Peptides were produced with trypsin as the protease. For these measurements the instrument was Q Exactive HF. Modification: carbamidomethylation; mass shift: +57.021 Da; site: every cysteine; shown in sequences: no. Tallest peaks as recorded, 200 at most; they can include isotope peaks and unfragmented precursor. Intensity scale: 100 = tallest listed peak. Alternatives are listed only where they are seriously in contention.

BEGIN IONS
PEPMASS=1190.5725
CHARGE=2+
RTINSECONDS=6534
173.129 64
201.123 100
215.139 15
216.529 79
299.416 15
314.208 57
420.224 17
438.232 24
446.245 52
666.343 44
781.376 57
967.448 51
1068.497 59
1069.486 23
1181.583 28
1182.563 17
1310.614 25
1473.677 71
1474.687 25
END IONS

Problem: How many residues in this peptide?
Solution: Peptide length = 20 residues.

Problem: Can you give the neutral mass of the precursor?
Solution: The expression (m/z − 1.00728) × 2 evaluates to 2379.130 Da.

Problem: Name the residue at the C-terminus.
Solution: The residue is lysine (K).

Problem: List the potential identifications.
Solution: TVLAGSTNYYELTWDLDQYK
Posterior probability: 99%

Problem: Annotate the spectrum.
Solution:
ion	m/z
y3	438.232
y5	666.343
y6	781.376
y7	967.448
y8	1068.497
y9	1181.583
y10	1310.614
y11	1473.677
b2	201.123
b3	314.208
y3-H2O	420.224
a2	173.129
int. LT	215.139
y11 13C	1474.687